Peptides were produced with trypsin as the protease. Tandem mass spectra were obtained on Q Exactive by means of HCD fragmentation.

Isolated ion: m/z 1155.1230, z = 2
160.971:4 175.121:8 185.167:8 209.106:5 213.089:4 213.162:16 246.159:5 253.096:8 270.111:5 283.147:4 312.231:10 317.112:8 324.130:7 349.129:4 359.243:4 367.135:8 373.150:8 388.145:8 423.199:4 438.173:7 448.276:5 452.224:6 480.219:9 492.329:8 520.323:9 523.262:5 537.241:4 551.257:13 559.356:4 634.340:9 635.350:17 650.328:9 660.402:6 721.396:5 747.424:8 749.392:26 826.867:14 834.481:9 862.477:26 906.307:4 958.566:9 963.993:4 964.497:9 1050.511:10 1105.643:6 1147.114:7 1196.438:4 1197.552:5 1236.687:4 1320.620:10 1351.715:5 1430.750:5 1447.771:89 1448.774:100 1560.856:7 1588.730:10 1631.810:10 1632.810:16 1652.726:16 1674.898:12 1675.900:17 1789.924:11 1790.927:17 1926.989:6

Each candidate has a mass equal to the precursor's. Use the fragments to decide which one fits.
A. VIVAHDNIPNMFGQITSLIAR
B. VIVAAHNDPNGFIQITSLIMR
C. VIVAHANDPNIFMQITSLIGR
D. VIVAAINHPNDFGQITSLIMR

A, i.e. VIVAHDNIPNMFGQITSLIAR. Match counts for b and y ions: 20 for A, 5 for B, 7 for C and 5 for D.

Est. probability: 0.99
Peak annotations:
175.12,y1
185.17,a2
213.16,b2
246.16,y2
312.23,b3
324.13,internal-AHD
359.24,y3
367.14,internal-HDN
423.20,internal-VAHD
438.17,internal-AHDN
480.22,internal-HDNI
492.33,a5
520.32,b5
559.36,y5
635.35,b6
660.40,y6
721.40,a7
749.39,b7
834.48,a8
862.48,b8
958.57,y9
963.99,y17^2
964.50,y17^2 isotope
1105.64,y10
1236.69,y11
1430.75,y13-NH3
1447.77,y13
1448.77,y13 isotope
1560.86,y14
1632.81,b15-NH3
1674.90,y15
1675.90,y15 isotope
1789.92,y16
1790.93,y16 isotope
1926.99,y17